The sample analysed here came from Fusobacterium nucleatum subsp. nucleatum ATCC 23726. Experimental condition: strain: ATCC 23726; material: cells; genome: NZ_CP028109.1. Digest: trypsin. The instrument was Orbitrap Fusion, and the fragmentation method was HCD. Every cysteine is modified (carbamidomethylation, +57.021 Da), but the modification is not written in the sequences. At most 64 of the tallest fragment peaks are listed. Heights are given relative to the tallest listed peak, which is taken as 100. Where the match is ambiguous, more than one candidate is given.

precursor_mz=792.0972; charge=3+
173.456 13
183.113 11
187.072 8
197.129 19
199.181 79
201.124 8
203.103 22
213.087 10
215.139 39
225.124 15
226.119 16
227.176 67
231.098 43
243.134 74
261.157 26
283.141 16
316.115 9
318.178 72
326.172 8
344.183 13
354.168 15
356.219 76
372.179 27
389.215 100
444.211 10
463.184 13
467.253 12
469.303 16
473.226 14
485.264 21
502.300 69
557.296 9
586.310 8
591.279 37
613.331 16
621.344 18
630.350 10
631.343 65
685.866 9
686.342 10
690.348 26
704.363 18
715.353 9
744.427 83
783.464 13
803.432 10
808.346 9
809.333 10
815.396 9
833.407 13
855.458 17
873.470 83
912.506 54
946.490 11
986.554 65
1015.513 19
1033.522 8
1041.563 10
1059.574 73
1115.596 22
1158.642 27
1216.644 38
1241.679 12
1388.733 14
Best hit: LLEIKGEEFVTELELEIAGNK (firm, 99%)
Theoretical neutral mass: 2373.2679 Da | Mass error: +0.8 ppm | Bond coverage: 16 of 20 | From protein: Pyridine nucleotide-disulfide oxidoreductase (trxB2, D5RD10) | Position in protein: 203-223 | Organism: Fusobacterium nucleatum | Precursor neutral mass: 2373.270 Da | Residues whose order the peaks leave open: K5-E7, N20-K21
Matched peaks:
- 183.11: VT-H2O internal
- 187.07: GE internal
- 199.18: a2
- 201.12: VT internal
- 203.10: TE-CO internal
- 213.09: TE-H2O internal
- 215.14: LE-CO internal
- 225.12: LE-H2O internal
- 227.18: b2
- 231.10: TE internal
- 243.13: LE internal
- 261.16: y2
- 316.12: GEE internal
- 318.18: y3
- 326.17: TEL-H2O internal
- 344.18: TEL internal
- 354.17: ELE-H2O internal
- 356.22: b3
- 372.18: ELE internal
- 389.22: y4
- 444.21: KGEE internal
- 463.18: GEEF internal
- 469.30: b4
- 473.23: TELE internal
- 485.26: ELEL internal
- 502.30: y5
- 613.33: y6-H2O
- 621.34: b11-H2O²⁺
- 630.35: b11²⁺
- 631.34: y6
- 685.87: b12-H2O²⁺
- 744.43: y7
- 783.46: b7
- 855.46: y8-H2O
- 873.47: y8
- 912.51: b8
- 986.55: y9
- 1041.56: b9-H2O
- 1059.57: b9
- 1115.60: y10
- 1158.64: b10
- 1216.64: y11
- 1241.68: b11-H2O
- 1388.73: b12